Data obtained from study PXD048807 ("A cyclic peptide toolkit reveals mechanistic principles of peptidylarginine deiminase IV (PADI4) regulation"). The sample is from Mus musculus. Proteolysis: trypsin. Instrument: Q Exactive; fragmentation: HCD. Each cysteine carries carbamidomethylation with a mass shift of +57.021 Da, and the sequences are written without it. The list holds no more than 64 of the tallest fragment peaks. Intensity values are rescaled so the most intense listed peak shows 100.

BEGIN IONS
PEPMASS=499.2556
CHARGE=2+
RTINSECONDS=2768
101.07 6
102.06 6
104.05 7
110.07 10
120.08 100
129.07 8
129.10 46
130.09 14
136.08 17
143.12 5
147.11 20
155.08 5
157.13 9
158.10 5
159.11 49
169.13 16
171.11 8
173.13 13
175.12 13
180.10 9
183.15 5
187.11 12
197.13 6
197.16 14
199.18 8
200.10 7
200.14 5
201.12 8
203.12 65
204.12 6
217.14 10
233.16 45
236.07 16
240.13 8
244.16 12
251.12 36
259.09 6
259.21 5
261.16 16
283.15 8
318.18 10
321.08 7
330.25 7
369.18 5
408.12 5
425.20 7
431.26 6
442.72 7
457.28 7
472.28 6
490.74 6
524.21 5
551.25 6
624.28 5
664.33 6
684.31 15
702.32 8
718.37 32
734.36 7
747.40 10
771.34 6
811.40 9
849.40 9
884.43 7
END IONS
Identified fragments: 102.06 -> imm(E), 104.05 -> imm(M), 120.08 -> imm(F), 129.10 -> y1-H2O, 130.09 -> y1-NH3, 147.11 -> y1, 173.13 -> a2, 201.12 -> b2, 261.16 -> y2, 442.72 -> y7++, 490.74 -> p-NH3++, 684.31 -> y5, 884.43 -> y7
Proposed sequence: LSIFM(+15.99)ENK
Assignment confidence: 80%
Other candidates: SVFLEQM(+15.99)K, 5%
The fragments do not clearly separate these candidates.
Precursor neutral mass: 996.497 Da